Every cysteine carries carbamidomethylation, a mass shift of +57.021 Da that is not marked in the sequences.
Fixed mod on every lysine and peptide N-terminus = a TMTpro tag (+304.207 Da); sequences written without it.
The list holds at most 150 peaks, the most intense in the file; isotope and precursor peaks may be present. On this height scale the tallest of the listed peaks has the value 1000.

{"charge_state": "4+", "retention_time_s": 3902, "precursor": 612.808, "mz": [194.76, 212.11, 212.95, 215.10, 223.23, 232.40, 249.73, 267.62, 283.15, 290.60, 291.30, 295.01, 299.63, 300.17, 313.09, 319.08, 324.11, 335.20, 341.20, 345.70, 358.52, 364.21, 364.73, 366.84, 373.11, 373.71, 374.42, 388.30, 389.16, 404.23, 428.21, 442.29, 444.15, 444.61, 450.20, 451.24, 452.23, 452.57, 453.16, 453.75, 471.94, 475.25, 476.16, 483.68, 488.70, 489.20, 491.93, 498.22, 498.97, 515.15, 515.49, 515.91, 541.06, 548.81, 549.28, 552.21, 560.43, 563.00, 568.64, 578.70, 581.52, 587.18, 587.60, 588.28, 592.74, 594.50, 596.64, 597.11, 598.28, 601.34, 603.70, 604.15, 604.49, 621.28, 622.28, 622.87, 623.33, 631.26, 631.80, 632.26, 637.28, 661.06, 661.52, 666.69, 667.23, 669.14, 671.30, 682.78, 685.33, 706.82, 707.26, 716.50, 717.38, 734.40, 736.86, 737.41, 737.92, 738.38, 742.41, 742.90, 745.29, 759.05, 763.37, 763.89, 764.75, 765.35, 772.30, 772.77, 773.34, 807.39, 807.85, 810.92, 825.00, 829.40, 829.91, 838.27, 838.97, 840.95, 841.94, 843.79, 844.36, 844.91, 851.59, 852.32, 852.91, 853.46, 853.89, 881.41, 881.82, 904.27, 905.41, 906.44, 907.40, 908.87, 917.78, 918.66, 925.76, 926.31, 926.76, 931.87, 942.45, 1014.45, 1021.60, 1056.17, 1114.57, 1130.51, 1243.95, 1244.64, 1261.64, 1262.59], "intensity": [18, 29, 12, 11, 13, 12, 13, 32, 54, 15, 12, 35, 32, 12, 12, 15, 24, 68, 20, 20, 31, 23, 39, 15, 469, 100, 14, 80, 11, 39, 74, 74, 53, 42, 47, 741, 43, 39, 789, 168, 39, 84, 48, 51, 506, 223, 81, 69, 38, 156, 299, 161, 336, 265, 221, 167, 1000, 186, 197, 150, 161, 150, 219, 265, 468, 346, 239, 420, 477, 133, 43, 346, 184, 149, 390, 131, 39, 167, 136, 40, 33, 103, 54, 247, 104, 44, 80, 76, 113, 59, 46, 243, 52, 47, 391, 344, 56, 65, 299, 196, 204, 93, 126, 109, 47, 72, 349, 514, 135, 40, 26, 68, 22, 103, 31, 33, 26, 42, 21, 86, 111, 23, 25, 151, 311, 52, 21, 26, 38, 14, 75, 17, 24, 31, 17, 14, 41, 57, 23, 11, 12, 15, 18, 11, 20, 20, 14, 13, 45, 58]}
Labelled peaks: {"451.24": "y1 +K", "598.28": "y2 +M[Oxidation]", "745.29": "y3 +M[Oxidation]", "373.11": "y3^2", "905.41": "y4 +C", "453.16": "y4^2", "488.70": "y5^2 +A", "594.50": "y7^2 +PN", "442.29": "b1 +H", "541.06": "b2 +V", "1114.57": "b7", "1261.64": "b8 +F", "631.26": "b8^2", "736.86": "b10^2 +PN", "772.77": "b11^2 +A", "852.91": "b12^2 +C", "548.81": "b7-H2O^2", "622.28": "b8-H2O^2", "763.37": "b11-H2O^2", "452.23": "y1 isotope", "906.44": "y4 isotope"}
Peptide matches:
#1 HVQWSATFPNACM[Oxidation]M[Oxidation]K, probability 0.99
Elemental formula: C95[13C]14H168N24[15N]4O29S3; Calculated monoisotopic mass: 2447.2045 Da; Explained intensity: 35%; Bonds covered: 9 of 14; Source protein: Probable subtilase-type protease inhibitor (sti, A0A291Q0S2); Protein positions: 121-135; Protein's organism: Streptomyces formicae; Measured neutral mass: 2447.203 Da; Residues whose order the peaks leave open: Q3-T7, P9-N10

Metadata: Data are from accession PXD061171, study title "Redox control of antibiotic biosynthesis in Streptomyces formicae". The sample was obtained from Streptomyces formicae. Experimental condition: material: whole-cell biomass; medium: SFM agar; time: 5 days growth. For digestion, trypsin was used. Precursors were fragmented using CID; instrument: Orbitrap Eclipse. Fragment tolerance: 0.5 m/z.